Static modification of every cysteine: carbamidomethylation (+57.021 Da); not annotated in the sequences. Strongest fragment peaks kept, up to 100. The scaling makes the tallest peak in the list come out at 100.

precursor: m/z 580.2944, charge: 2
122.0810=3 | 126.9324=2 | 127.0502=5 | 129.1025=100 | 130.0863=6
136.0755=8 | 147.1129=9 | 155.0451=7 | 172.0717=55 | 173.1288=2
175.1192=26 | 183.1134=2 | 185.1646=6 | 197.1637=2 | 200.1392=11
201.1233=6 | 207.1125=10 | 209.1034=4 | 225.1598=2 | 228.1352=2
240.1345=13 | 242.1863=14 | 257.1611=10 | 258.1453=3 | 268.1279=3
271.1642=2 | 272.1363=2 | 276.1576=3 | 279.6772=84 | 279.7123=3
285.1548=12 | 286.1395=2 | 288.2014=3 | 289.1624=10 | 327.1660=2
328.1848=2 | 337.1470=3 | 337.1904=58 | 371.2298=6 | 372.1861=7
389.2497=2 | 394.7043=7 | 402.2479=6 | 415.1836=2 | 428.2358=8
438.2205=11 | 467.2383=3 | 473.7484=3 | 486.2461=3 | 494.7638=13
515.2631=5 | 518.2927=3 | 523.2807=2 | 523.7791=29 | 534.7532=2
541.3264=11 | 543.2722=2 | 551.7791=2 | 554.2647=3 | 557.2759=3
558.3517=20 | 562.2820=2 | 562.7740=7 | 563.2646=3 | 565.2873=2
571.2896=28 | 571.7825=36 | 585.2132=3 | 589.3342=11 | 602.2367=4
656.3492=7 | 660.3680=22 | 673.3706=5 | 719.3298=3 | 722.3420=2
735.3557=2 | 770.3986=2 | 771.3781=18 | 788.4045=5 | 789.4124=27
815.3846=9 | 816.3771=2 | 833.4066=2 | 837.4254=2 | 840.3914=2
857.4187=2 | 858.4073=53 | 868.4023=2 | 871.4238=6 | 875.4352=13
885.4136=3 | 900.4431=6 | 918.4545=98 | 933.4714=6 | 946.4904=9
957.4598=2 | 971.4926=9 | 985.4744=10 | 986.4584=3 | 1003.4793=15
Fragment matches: 175.1192 [y1 +R], 289.1624 [y2 +N], 558.3517 [y4 +IR], 673.3706 [y5 +D], 337.1904 [y5²⁺], 788.4045 [y6 +D], 394.7043 [y6²⁺], 875.4352 [y7 +S], 438.2205 [y7²⁺], 494.7638 [y8²⁺ +I], 551.7791 [y9²⁺ +N], 172.0717 [b2 +GN], 285.1548 [b3 +I], 372.1861 [b4 +S], 602.2367 [b6 +DD], 871.4238 [b8 +IR], 985.4744 [b9 +N], 272.1363 [y2-NH3], 428.2358 [y3-NH3], 541.3264 [y4-NH3], 656.3492 [y5-NH3], 328.1848 [y5-H2O²⁺], 770.3986 [y6-H2O], 771.3781 [y6-NH3], 857.4187 [y7-H2O], 858.4073 [y7-NH3], 971.4926 [y8-NH3], 486.2461 [y8-NH3²⁺], 543.2722 [y9-NH3²⁺], 155.0451 [b2-NH3], 268.1279 [b3-NH3], 585.2132 [b6-NH3], 257.1611 [a3], 571.2896 [parent-H2O²⁺], 571.7825 [parent-NH3²⁺], 173.1288 [internal IS-CO], 183.1134 [internal IS-H2O], 200.1392 [internal NI-CO], 201.1233 [internal IS], 228.1352 [internal NI]
Possible peptides: {"GNISDDIRNR": "99%"}
Molecular formula: C45H78N18O18
Calculated monoisotopic mass: 1158.5741 Da
Matched intensity: 45%
Bond coverage: 8 of 9
Order taken from the database: I7-R8

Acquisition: The peptides result from digestion with trypsin. MS/MS fragmentation: HCD.